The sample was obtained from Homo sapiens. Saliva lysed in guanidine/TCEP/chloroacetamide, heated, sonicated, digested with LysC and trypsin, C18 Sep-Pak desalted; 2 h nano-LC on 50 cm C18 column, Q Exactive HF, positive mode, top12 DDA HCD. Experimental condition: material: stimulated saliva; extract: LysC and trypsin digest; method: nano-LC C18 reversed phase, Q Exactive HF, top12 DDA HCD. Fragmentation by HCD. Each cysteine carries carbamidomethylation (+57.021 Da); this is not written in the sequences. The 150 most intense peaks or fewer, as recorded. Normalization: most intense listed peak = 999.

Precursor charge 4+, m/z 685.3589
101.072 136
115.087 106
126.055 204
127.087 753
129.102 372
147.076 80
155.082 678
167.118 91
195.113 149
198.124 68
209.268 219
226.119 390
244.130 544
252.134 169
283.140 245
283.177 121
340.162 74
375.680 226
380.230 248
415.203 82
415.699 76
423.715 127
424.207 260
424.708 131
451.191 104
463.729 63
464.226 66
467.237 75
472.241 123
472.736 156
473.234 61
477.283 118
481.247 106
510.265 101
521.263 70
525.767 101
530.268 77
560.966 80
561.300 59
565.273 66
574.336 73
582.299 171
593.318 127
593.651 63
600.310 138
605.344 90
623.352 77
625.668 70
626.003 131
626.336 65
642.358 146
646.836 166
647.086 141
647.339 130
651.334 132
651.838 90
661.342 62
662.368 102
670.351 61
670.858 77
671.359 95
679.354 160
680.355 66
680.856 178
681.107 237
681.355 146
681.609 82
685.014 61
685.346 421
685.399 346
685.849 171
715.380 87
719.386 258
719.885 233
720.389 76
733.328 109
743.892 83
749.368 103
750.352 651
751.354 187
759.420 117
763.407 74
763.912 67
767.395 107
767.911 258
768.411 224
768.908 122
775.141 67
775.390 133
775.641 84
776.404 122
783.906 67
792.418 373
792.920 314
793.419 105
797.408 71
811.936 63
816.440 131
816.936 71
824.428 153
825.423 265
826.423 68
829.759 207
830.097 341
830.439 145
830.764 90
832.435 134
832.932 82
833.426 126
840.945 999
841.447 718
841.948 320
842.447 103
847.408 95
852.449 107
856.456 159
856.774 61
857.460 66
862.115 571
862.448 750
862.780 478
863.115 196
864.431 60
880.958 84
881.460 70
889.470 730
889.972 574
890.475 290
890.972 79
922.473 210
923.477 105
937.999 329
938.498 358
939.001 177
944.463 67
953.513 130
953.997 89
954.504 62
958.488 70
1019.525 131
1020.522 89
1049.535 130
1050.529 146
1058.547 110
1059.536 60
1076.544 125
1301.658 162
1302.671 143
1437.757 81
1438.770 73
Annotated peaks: 670.351 [y7], 767.395 [y8 +P], 824.428 [y9 +G], 1050.529 [y11 +PQ[+0.9840]], 525.767 [y11(2+)], 715.380 [y15(2+)], 840.945 [y18(2+) +GPP], 560.966 [y18(3+)], 953.513 [y20(2+) +PQ], 797.408 [y25(3+)], 829.759 [y26(3+) +P], 862.115 [y27(3+) +P], 155.082 [b2 +GP], 252.134 [b3 +P], 833.426 [b9], 1058.547 [b11 +PQ], 129.102 [y1-18], 832.435 [y18-17(2+)], 521.263 [b11-17(2+)], 646.836 [b14-17(2+)], 743.892 [b16-17(2+)], 127.087 [a2], 680.856 [precursor-18(4+)], 681.107 [precursor-17(4+)], 283.140 [int PQG], 283.177 [int PGK], 340.162 [int PQGG], 380.230 [int PPGK], 477.283 [int PPPGK], 574.336 [int PPPPGK], 582.299 [int PQGGNK], 101.072 [immonium Q], 561.300 [y18(3+) 13C], 647.339 [b14-17(2+) 13C], 681.355 [precursor-17(4+) 13C], 681.609 [precursor-17(4+) 13C2], 830.097 [y26(3+) 13C], 832.932 [y18-17(2+) 13C], 841.447 [y18(2+) 13C], 841.948 [y18(2+) 13C2], 842.447 [y18(2+) 13C3], 862.448 [y27(3+) 13C], 862.780 [y27(3+) 13C2], 863.115 [y27(3+) 13C3]
Proposed peptide: GPPPQGGNKPQGPPPPGKPQ[+0.9840]GPPPQGGSK - likely; GPPPQGGNKPQGPPPPGKPQGPPPQ[+0.9840]GGSK - unlikely
Protein match: Basic salivary proline-rich protein 2 (PRB2, P02812); Observed mass: 2737.406 Da